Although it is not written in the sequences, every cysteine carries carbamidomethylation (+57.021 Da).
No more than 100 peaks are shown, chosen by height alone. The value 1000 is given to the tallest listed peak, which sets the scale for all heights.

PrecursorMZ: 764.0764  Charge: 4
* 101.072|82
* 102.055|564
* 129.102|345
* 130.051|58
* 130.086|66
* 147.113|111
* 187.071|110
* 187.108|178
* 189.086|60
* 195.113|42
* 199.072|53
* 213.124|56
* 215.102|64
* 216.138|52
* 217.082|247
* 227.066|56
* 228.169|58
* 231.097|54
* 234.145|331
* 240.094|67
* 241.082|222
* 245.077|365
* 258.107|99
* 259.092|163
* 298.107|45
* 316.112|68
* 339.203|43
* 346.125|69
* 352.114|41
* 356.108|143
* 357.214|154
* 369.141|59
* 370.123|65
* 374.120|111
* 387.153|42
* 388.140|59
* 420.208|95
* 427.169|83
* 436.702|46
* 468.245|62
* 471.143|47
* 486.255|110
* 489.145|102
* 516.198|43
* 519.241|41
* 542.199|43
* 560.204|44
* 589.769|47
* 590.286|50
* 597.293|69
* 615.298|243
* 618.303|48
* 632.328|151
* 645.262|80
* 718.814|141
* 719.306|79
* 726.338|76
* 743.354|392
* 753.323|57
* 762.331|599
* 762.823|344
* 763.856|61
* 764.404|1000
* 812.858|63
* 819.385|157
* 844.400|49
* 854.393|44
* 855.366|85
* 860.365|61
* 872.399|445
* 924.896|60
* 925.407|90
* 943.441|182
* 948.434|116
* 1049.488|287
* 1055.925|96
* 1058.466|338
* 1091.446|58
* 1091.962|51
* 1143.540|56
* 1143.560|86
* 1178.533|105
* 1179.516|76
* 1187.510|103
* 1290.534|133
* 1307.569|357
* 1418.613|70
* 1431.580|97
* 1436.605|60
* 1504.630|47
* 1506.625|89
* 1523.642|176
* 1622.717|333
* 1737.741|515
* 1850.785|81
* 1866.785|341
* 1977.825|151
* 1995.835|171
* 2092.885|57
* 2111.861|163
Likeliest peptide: KVEEEQEADEEDVSEEETENREGESK, very high, 99%
Elemental formula: C120H189N33O60; Cleavages seen: 21 of 25; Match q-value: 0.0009; Protein: Thioredoxin-related transmembrane protein 1 (Tmx1, A0A8I6A1Z5); Location: 302-327; Neutral mass: 3052.276 Da; Order taken from the database: K1-V2, N20-E22, G23-E24
Fragment matches:
762.331 y13(2+)
102.055 imm(E)
1737.741 y15
872.399 b7
743.354 b6
245.077 int. DE
1307.569 y11
129.102 y1-H2O
1866.785 y16
1058.466 b9
1622.717 y14
234.145 y2
1049.488 y9
217.082 int. SE
615.298 b5
241.082 int. EE-H2O
943.441 b8
187.108 int. VS
1523.642 y13
1995.835 y17
259.092 int. EE
819.385 y7
357.214 b3
1977.825 y17-H2O
356.108 int. DEE-H2O
718.814 y12(2+)
1290.534 y11-NH3
948.434 y8
147.113 y1
374.120 int. DEE
486.255 b4
187.071 int. AD
1178.533 y10
1187.510 b10
489.145 int. DEED
258.107 int. EQ
1431.580 b12
1055.925 y18(2+)
420.208 y4
1506.625 y13-NH3
855.366 b7-NH3
101.072 imm(Q)
726.338 b6-NH3
1418.613 y12-H2O
346.125 int. SEE
597.293 b5-H2O
316.112 int. EAD
130.086 y1-NH3
215.102 int. DV
468.245 b4-H2O
860.365 y15-H2O(2+)
1436.605 y12
924.896 y16-H2O(2+)
189.086 int. SE-CO
369.141 int. EEQ-H2O
1091.446 y19(2+)
228.169 b2
753.323 y13-H2O(2+)
227.066 int. DE-H2O
231.097 int. ET
199.072 int. SE-H2O
216.138 y2-H2O
844.400 a7
589.769 y10(2+)
436.702 b7(2+)
854.393 b7-H2O
339.203 b3-H2O
387.153 int. EEQ

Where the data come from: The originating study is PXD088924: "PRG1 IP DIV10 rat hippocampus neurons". The sample analysed here came from Rattus norvegicus. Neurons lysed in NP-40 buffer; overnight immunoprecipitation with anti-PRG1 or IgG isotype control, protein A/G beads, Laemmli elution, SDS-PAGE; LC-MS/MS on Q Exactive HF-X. The sample: material: primary hippocampal neurons, immunoprecipitate; time: 10 days in vitro. The protease used was trypsin. MS instrument: Q Exactive HF-X. Where isotope peaks gave a fragment's charge, it was converted to its singly charged m/z.